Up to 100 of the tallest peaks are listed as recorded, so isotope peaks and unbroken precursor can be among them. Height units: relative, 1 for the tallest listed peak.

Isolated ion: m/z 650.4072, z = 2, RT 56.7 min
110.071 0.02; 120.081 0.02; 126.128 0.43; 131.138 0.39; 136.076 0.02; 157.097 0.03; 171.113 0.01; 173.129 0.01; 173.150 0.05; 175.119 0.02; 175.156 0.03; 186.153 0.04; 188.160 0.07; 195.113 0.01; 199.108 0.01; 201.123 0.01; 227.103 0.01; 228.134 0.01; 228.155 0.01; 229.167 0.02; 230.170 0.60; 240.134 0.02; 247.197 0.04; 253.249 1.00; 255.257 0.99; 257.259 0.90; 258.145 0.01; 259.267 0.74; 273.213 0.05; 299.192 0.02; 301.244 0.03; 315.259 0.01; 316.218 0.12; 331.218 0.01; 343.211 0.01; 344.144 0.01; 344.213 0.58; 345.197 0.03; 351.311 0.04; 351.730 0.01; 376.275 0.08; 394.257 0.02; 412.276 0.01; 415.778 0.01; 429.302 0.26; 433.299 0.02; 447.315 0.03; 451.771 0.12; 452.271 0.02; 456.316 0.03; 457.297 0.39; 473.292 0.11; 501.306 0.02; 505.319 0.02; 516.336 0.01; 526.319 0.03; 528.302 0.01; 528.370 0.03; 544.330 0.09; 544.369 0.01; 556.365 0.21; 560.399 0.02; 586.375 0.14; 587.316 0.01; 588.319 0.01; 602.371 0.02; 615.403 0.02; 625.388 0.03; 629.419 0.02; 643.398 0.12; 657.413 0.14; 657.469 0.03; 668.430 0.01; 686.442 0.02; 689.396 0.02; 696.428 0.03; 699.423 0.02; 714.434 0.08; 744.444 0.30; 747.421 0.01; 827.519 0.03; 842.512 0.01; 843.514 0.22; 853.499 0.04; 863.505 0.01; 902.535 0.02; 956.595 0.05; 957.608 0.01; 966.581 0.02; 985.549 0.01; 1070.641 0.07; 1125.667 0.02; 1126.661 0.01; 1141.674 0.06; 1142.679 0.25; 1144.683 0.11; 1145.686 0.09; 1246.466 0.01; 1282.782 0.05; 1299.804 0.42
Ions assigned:
376.275 y1+
473.292 y2+
586.375 y3+
657.413 y4+
744.444 y5+
843.514 y6+
956.595 y7+
344.213 b1+
457.297 b2+
556.365 b3+
643.398 b4+
714.434 b5+
827.519 b6+
625.388 b4-H2O+
696.428 b5-H2O+
316.218 a1+
429.302 a2+
528.370 a3+
615.403 a4+
686.442 a5+
1299.804 precursor+
240.134 internal-VSA-H2O
258.145 internal-VSA
230.170 tag ion
126.128 tag reporter
131.138 tag reporter
Matches:
1. [TMT6plex]-NIVSALD[Dehydrated]K[TMT6plex]	0.90
Mods: a TMT 6/10/11-plex tag on the N-terminus, dehydration on D7 and a TMT 6/10/11-plex tag on K8
Precursor mass error: +2.7 ppm
Share of listed intensity explained: 46%
Bonds covered: 7 of 7
Source protein: p54 protein (p54, O49927)
Position in protein: 434-441
Organism: Pisum sativum

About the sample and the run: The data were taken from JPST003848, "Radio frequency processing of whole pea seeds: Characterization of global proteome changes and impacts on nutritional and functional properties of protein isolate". Sample: Lathyrus oleraceus subsp. oleraceus. The sample: material: seed protein isolate. Digestion protease: trypsin. Which instrument? Q Exactive.